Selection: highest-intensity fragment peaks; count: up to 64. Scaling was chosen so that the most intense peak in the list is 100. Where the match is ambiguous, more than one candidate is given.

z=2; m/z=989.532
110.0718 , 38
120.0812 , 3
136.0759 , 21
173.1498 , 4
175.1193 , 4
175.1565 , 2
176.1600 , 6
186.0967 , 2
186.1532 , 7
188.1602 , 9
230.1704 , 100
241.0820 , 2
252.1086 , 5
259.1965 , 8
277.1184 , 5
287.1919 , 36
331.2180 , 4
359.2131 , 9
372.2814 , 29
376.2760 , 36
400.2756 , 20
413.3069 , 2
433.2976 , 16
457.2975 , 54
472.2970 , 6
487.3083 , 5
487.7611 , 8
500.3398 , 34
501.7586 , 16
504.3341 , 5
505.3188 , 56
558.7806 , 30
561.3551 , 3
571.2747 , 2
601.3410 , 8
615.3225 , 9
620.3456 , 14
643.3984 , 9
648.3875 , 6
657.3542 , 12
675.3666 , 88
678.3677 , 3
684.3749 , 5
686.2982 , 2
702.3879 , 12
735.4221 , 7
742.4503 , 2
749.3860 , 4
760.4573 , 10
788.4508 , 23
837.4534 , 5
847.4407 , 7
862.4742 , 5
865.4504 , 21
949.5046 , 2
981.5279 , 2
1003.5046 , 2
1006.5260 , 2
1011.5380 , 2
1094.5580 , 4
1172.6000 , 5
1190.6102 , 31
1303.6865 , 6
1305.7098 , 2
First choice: (+229.16)-GIGW(+31.99)IPSGSLEDEK(+229.16) (90%)
Chemical formula: C82[13C]8H142N18[15N]2O29; Monoisotopic mass: 1977.0461 Da; Matched intensity: 61%; Backbone bonds with an ion: 12 of 13; Protein match: Nebulin (Neb, A0A571BF58); Protein positions: 2659-2672; Protein's organism: Mus musculus; Precursor neutral mass: 1977.049 Da; Residues the ladder does not order: P6-S7
Marked peaks:
  230.1704 tag ion
  259.1965 a1
  287.1919 b1
  372.2814 a2
  376.2760 y1
  400.2756 b2
  457.2975 b3
  487.3083 y2-H2O
  505.3188 y2
  571.2747 int PSGSLE
  620.3456 y3
  657.3542 b4-H2O
  675.3666 b4
  749.3860 y4
  760.4573 a5
  788.4508 b5
  862.4742 y5
  949.5046 y6
  1006.5260 y7
  1011.5380 b8-H2O
  1172.6000 y9-H2O
  1190.6102 y9
  1303.6865 y10

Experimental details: Sample: Mus musculus. Proteins were proteolysed with trypsin. Fragment spectra were generated by HCD and measured on Q Exactive.